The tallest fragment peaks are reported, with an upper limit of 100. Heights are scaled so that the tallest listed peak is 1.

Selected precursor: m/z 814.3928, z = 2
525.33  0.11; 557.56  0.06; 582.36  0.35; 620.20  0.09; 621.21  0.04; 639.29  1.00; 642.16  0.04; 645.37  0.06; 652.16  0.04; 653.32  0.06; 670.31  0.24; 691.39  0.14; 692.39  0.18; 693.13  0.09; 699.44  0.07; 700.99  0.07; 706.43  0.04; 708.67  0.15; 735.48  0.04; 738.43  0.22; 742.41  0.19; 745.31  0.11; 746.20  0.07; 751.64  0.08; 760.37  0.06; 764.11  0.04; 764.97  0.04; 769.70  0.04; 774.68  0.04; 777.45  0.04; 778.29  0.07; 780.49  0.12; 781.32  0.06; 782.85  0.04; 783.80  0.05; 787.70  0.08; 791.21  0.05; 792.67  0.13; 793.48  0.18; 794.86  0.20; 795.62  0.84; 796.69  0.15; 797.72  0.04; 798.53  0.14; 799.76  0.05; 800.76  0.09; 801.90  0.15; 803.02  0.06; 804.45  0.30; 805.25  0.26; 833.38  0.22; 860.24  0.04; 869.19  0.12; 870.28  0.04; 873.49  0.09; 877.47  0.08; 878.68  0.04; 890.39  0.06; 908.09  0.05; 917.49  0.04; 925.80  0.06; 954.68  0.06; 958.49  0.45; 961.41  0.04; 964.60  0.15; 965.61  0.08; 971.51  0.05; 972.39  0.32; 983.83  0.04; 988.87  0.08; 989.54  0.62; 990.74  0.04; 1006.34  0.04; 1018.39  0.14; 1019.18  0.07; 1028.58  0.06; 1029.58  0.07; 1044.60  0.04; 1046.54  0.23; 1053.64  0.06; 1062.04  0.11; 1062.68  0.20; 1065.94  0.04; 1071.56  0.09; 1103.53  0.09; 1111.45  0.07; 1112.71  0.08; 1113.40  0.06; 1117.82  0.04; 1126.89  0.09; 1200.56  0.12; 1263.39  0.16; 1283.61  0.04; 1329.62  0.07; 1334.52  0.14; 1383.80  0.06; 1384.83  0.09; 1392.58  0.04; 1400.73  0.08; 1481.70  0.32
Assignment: NIAEEIYGVGGC(cam)AFK
P(correct): 99%
Modified residues: carbamidomethylation on C12; Precursor mass error: -0.1 ppm; Matched intensity: 47%; Backbone bonds with an ion: 12 of 14; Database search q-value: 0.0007; Protein match: Arginyl-tRNA--protein transferase 1 (ATE1, P16639); Residues: 371-385; Order not fixed by the main ion series: N1-I2, C12-A13
Fragment annotation:
y4 525.33
y5 582.36
y6 639.29
b6-NH3 653.32
b6 670.31
y7 738.43
y8 795.62
y8 isotope 796.69
b7 833.38
b8-NH3 873.49
b8 890.39
y9 958.49
b9-H2O 971.51
b9 989.54
b9 isotope 990.74
b10-H2O 1028.58
b10-NH3 1029.58
b10 1046.54
y10 1071.56
b11 1103.53
y11 1200.56
y12 1329.62
b13 1334.52
y13 1400.73
b14 1481.70

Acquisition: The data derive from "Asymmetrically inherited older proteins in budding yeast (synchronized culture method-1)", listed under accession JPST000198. The sample was prepared from Saccharomyces cerevisiae. Experimental condition: material: daughter cells; treatment: alpha-factor synchronization; time: one cell cycle after G1 release; fraction: fraction 4. Protease used: trypsin. MS instrument: LTQ Orbitrap. MS2 resolution: low (0.5 m/z tolerance).